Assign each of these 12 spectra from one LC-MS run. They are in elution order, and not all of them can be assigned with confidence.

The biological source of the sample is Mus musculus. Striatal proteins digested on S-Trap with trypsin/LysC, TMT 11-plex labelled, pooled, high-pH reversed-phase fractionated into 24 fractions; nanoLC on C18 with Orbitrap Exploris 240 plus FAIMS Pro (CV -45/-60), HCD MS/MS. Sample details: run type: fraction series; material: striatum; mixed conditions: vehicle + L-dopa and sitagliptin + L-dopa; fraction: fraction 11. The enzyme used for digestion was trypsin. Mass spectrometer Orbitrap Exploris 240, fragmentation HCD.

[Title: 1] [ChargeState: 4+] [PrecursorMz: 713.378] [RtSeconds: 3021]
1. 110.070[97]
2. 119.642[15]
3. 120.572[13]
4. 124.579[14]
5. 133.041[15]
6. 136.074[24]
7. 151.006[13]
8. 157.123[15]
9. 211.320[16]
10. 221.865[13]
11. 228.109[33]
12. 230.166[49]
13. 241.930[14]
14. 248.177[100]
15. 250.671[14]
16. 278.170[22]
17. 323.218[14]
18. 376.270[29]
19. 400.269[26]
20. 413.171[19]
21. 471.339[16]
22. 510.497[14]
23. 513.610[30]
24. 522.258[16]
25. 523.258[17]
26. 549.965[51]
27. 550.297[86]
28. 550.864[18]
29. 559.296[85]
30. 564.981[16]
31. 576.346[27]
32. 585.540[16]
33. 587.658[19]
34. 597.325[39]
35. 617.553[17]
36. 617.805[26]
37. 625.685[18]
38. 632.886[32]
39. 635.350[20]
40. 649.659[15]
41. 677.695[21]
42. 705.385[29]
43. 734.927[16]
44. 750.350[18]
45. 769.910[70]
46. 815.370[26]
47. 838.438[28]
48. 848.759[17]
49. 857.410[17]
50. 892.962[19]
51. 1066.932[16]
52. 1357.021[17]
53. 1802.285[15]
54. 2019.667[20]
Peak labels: no assignments
Leading candidate: unknown
Measured neutral mass: 2849.483 Da

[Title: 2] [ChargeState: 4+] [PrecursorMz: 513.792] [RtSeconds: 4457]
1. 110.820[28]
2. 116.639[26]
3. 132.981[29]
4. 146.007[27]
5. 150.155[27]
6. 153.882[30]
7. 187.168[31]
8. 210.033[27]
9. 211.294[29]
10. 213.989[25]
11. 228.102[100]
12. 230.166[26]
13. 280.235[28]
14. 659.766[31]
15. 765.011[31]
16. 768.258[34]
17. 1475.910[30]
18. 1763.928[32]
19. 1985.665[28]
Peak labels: no assignments
Leading candidate: (+229.16)-VLTELVSK(+229.16)MRDM(+15.99)R
Match confidence: very weak, 20%
Other candidates: (+229.16)-VLTELVSK(+229.16)M(+15.99)RDMR (very weak, 10%); another sequence or form (moderate, 70%)
Measured neutral mass: 2051.139 Da

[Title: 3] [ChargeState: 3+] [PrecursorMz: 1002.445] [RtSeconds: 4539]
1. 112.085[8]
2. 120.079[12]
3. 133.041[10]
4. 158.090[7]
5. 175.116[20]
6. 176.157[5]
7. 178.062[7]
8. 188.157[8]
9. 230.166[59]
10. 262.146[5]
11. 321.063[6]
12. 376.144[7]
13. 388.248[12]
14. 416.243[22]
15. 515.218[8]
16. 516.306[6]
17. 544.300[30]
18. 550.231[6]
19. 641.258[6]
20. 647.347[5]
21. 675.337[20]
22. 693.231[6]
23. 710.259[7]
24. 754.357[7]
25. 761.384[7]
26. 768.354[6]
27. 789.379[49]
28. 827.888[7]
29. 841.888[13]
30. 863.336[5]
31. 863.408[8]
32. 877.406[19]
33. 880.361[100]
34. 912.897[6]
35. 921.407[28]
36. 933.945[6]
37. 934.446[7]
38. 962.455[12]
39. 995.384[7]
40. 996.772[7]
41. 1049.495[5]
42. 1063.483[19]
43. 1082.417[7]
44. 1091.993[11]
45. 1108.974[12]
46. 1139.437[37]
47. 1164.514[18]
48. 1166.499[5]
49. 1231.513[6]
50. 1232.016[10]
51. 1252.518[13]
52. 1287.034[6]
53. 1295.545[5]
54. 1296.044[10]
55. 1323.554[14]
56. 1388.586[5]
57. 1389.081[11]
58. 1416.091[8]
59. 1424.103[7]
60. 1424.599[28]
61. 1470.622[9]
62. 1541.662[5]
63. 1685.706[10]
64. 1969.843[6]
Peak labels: 112.085 = imm. R-17, 120.079 = imm. F, 133.041 = imm. C(cam), 158.090 = y1-17, 175.116 = y1, 230.166 = intact tag, 262.146 = y2, 321.063 = int C(+57.02)C(+57.02), 376.144 = int PYD, 388.248 = a1, 416.243 = b1, 516.306 = a2, 544.300 = b2, 550.231 = y4, 647.347 = a3, 675.337 = b3, 693.231 = y5-17, 710.259 = y5, 761.384 = a4, 768.354 = b11(2+), 789.379 = b4, 841.888 = b12(2+), 863.336 = y7-17, 877.406 = b13(2+), 880.361 = y7, 912.897 = y17-17(2+), 921.407 = y17(2+), 933.945 = b14(2+), 934.446 = b14(2+) 13C, 962.455 = b15(2+), 995.384 = y8, 996.772 = p-17(3+), 1049.495 = b6, 1063.483 = b17(2+), 1082.417 = y9, 1091.993 = b18(2+), 1108.974 = y20(2+), 1139.437 = y10, 1164.514 = b7, 1231.513 = y22(2+), 1232.016 = y22(2+) 13C, 1252.518 = y11, 1287.034 = y23-17(2+), 1295.545 = y23(2+), 1296.044 = y23(2+) 13C, 1323.554 = y12, 1470.622 = y13, 1541.662 = y14, 1685.706 = y16
Leading candidate: (+229.16)-WQMNPYDRGSAFAIGSDGLC(+57.02)C(+57.02)QSR
Match confidence: very strong, 99%
Molecular formula: C124[13C]4H194N37[15N]O40S3 | Measured neutral mass: 3004.313 Da

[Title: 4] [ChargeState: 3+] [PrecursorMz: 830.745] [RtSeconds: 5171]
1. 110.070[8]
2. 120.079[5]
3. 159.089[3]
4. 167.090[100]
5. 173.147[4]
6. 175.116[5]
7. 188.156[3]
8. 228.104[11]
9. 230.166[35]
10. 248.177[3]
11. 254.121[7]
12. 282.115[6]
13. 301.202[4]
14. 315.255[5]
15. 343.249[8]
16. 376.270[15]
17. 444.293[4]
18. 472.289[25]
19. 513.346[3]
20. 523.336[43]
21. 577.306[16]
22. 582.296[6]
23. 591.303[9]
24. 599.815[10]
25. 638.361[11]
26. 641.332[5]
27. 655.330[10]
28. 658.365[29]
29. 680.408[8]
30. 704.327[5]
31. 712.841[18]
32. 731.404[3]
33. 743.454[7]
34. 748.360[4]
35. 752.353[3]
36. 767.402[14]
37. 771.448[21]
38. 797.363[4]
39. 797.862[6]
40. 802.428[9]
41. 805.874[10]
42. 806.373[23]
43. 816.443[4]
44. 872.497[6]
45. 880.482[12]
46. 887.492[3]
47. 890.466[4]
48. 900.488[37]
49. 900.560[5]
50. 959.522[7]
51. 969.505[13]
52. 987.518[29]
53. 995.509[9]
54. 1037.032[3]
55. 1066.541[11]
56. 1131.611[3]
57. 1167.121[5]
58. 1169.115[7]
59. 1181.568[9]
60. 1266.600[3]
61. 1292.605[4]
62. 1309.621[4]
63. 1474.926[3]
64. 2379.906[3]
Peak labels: no assignments
Leading candidate: unassigned
Measured neutral mass: 2489.213 Da

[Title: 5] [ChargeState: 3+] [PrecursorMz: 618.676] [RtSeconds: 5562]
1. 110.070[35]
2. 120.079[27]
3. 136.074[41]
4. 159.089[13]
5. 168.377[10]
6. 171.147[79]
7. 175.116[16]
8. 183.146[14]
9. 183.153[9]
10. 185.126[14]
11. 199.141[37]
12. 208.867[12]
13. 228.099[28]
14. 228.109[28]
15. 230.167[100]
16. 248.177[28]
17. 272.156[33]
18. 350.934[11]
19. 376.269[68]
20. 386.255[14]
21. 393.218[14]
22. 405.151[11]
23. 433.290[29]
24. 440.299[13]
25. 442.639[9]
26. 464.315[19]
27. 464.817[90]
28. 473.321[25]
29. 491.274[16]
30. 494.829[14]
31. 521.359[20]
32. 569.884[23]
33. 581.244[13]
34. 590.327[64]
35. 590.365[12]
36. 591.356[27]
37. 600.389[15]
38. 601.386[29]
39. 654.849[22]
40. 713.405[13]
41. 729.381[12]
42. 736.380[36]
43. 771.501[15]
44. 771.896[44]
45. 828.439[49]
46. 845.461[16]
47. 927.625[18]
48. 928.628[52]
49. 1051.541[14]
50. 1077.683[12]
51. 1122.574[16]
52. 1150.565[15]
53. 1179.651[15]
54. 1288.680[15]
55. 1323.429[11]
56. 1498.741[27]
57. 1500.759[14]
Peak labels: no assignments
Leading candidate: not identified
Measured neutral mass: 1853.006 Da

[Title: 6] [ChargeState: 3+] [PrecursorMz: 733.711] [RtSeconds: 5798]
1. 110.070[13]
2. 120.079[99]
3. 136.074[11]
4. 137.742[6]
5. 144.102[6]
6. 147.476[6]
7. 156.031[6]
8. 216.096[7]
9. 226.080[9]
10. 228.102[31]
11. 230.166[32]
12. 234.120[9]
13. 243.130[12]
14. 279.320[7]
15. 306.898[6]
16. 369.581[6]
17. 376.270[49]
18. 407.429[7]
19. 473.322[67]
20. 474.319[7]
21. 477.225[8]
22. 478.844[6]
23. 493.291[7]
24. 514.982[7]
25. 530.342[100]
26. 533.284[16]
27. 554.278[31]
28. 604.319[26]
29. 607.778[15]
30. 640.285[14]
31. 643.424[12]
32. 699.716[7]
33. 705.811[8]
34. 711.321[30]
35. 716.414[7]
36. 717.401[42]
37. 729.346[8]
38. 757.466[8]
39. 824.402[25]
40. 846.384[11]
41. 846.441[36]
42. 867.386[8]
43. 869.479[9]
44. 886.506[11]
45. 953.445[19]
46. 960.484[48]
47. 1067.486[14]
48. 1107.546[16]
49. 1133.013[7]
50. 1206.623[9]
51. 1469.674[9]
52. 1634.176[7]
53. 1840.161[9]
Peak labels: no assignments
Leading candidate: no reliable match
Measured neutral mass: 2198.111 Da

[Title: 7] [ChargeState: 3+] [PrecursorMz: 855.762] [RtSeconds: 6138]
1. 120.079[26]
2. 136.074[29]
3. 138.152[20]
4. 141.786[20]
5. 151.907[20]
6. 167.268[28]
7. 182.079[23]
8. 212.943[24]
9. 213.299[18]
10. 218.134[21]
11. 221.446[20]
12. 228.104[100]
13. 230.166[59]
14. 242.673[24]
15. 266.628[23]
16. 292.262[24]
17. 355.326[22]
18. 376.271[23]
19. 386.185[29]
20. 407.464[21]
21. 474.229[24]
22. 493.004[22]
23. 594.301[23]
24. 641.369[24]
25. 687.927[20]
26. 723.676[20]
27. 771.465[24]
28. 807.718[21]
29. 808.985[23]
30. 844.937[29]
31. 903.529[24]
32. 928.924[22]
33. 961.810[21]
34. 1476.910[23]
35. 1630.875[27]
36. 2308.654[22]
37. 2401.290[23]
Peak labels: no assignments
Leading candidate: unidentified
Measured neutral mass: 2564.264 Da

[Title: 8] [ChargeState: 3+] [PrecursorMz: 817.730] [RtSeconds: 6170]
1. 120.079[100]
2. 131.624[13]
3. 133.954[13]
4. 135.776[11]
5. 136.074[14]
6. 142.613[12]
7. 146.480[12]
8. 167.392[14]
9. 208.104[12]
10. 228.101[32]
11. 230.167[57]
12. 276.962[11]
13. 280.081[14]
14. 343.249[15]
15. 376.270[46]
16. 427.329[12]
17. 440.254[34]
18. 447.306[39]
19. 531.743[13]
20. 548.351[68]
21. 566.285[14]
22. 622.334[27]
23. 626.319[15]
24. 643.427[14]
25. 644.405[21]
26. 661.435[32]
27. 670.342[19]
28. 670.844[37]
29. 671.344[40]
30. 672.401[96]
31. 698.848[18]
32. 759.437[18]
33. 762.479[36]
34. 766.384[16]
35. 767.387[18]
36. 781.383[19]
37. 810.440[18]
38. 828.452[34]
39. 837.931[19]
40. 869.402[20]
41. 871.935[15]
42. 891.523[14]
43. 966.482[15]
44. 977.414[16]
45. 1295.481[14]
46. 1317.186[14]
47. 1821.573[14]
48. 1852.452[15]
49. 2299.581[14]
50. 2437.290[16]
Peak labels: no assignments
Leading candidate: unassigned
Measured neutral mass: 2450.168 Da

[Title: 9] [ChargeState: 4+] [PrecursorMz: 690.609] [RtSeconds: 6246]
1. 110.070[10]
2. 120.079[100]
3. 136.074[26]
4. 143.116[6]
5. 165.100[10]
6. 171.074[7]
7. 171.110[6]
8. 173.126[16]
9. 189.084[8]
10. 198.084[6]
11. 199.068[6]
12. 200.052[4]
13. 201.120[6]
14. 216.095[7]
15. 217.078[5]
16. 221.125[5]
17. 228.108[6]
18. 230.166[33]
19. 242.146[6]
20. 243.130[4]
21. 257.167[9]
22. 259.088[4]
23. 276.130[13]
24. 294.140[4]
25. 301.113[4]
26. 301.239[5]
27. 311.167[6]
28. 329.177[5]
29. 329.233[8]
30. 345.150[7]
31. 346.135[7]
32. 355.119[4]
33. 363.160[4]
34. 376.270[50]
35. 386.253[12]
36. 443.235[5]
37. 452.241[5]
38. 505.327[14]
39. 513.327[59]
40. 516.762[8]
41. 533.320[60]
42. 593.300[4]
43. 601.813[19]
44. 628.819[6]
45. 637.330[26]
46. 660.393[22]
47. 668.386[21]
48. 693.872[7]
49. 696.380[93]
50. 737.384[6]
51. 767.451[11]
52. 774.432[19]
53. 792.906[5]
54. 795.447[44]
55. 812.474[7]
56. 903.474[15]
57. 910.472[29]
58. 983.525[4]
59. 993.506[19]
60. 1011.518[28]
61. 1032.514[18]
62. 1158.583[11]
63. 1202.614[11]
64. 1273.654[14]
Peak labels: 110.070 = imm. H, 120.079 = imm. F, 136.074 = imm. Y, 143.116 = int GL-28, 171.110 = int GL, 173.126 = int SI-28, 198.084 = int NT-18, 201.120 = int SI, 216.095 = int NT, 230.166 = intact tag, 242.146 = int IAG, 243.130 = int LE, 257.167 = y2(2+), 259.088 = int EE, 276.130 = int FQ, 301.239 = a1, 311.167 = int QSI-18, 329.177 = int QSI, 329.233 = b1, 345.150 = int NTF-18, 363.160 = int NTF, 376.270 = y1, 386.253 = b2, 443.235 = y5-18(2+), 452.241 = y5(2+), 505.327 = a3, 513.327 = y2, 516.762 = y6(2+), 533.320 = b3, 593.300 = y8-17(2+), 601.813 = y8(2+), 628.819 = y9-17(2+), 637.330 = y9(2+), 660.393 = y3, 668.386 = a4, 693.872 = y10(2+), 696.380 = b4, 737.384 = y11(2+), 767.451 = a5, 774.432 = y4, 792.906 = y12-17(2+), 795.447 = b5, 903.474 = y5, 993.506 = b7-17, 1032.514 = y6, 1202.614 = y8, 1273.654 = y9
Leading candidate: (+229.16)-VGFYVNTFQSIAGLEENFHK(+229.16) as its M+1 isotope
Match confidence: strong, 90%
Molecular formula: C123[13C]8H194N28[15N]2O35 | Measured neutral mass: 2758.407 Da (M+1 peak)

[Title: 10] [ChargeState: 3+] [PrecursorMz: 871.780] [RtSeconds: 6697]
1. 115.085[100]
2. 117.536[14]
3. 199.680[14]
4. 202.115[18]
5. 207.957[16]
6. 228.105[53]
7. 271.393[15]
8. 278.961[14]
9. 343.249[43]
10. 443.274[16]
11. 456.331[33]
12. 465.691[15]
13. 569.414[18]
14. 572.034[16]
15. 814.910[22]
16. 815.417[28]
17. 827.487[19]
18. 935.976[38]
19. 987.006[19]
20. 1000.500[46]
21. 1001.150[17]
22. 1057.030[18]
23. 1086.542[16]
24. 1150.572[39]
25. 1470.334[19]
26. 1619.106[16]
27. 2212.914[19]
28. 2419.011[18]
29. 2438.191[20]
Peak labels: no assignments
Leading candidate: unassigned
Measured neutral mass: 2612.318 Da

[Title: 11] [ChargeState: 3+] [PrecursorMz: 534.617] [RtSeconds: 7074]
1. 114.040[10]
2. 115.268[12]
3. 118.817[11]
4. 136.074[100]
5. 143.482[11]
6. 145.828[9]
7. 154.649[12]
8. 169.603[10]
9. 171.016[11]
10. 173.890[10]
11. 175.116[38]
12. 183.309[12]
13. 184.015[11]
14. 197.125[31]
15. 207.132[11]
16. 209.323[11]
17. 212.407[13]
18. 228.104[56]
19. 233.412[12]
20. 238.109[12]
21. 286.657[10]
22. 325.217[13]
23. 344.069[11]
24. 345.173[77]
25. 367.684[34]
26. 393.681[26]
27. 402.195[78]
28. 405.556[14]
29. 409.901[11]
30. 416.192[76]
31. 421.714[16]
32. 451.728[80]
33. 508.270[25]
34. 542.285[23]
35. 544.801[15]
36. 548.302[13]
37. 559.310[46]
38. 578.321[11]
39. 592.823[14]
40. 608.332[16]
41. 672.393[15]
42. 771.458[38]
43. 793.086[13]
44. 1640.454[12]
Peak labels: no assignments
Leading candidate: none found
Measured neutral mass: 1600.829 Da

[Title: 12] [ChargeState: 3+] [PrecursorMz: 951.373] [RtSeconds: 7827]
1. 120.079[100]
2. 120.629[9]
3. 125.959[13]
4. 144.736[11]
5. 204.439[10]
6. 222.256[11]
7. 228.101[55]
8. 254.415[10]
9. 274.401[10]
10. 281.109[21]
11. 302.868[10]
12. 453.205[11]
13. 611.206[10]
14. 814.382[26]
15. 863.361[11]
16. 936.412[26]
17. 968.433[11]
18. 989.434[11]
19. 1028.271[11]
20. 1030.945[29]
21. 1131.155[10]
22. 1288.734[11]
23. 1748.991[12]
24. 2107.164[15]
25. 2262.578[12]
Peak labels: no assignments
Leading candidate: no confident match
Measured neutral mass: 2851.097 Da